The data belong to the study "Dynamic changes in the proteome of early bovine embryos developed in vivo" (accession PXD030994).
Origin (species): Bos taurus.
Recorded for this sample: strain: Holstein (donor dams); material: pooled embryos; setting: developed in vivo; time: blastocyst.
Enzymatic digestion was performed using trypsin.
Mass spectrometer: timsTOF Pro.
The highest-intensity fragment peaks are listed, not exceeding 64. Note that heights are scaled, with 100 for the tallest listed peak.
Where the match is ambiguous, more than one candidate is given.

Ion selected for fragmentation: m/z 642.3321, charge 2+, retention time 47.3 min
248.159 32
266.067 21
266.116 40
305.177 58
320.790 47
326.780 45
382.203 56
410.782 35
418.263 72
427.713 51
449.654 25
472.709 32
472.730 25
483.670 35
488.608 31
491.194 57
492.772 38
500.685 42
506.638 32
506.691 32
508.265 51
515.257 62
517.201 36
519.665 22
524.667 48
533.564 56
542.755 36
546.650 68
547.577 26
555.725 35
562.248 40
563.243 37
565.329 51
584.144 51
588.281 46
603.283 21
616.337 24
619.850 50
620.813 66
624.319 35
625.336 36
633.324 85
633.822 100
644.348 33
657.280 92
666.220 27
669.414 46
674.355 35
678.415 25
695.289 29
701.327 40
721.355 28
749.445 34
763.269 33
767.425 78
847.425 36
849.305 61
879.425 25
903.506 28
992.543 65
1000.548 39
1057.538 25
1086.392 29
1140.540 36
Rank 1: QYENAIFIGTK (confidence 0.99)
Modified residues: none
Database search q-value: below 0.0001
From protein: Large ribosomal subunit protein mL65 (MRPS30, P82924)
Species: Bos taurus
Ions assigned: y2 (248.159); y3 (305.177); y4 (418.263); b4-H2O (517.201); y5 (565.329); precursor-H2O²⁺ (633.324); precursor-NH3²⁺ (633.822); y6 (678.415); b6-H2O (701.327); y7 (749.445); y9 (992.543)